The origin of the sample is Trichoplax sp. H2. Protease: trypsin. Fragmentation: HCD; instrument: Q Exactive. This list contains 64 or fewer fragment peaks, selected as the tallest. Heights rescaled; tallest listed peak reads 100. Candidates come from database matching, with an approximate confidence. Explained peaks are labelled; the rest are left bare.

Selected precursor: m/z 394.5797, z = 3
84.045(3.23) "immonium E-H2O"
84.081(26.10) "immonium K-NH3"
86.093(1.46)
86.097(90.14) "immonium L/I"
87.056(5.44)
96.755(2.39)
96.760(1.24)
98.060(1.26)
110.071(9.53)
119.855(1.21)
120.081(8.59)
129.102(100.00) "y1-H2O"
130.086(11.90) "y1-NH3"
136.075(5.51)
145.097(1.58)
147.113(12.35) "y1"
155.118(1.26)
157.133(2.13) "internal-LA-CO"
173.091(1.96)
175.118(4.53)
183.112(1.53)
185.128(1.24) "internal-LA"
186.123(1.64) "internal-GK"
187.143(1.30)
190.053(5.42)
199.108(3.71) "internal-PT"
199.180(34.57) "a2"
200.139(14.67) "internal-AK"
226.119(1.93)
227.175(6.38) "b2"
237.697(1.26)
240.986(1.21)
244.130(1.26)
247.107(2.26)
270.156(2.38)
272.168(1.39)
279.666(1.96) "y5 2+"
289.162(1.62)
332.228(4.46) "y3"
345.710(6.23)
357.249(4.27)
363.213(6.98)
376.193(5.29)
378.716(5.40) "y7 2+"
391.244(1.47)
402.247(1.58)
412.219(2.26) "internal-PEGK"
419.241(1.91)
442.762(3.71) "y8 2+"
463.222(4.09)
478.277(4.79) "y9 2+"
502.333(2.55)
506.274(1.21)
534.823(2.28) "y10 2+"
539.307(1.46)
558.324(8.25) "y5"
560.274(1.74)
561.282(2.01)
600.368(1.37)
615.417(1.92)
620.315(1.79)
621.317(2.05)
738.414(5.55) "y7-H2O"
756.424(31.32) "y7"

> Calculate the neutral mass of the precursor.
1180.717 Da. Working: subtract the proton mass 1.00728 from the m/z, then multiply by 3.

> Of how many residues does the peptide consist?
Residues: 11.

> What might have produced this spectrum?
LLAKPTPEGKK (confidence 0.99)